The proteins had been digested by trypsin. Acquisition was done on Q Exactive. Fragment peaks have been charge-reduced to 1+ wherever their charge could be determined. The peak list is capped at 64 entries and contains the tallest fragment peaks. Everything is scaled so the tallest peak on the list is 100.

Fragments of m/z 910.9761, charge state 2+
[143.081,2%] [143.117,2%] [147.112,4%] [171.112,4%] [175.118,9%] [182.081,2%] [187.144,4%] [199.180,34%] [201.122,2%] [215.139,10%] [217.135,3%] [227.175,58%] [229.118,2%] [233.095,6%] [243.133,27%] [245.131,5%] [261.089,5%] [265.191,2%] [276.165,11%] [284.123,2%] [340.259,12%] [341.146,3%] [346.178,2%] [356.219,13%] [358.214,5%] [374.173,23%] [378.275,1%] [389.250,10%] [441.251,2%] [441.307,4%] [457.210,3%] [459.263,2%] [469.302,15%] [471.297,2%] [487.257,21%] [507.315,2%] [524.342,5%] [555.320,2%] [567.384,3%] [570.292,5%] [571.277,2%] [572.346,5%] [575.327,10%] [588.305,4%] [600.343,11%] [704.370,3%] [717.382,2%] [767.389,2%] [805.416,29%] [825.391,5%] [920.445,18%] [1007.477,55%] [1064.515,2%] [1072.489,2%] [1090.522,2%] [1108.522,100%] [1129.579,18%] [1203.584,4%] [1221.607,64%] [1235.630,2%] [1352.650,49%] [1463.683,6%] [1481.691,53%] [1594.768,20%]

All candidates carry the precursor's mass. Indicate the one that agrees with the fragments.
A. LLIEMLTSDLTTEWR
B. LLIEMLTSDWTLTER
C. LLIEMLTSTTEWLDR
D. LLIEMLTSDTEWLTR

Select D (LLIEMLTSDTEWLTR). b and y ion matches: 13 for A, 13 for B, 12 for C and 17 for D.

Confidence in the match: 0.99
What each peak is:
y9 1108.522
y10 1221.607
b2 227.175
y8 1007.477
y12 1481.691
y11 1352.650
a2 199.180
y6 805.416
int(IE) 243.133
int(IEM) 374.173
int(LIEM) 487.257
y13 1594.768
y7 920.445
b4 469.302
int(LIE) 356.219
b3 340.259
b5 600.343
y2 276.165
y3 389.250
y4 575.327
int(LT) 215.139
y1 175.118
y12-H2O 1463.683
int(EM-CO) 233.095
int(ML) 245.131
int(EM) 261.089
a5 572.346
int(LT-CO) 187.144
y10-H2O 1203.584
a4 441.307
y5 704.370
int(ML-CO) 217.135
y9-H2O 1090.522
int(MLT) 346.178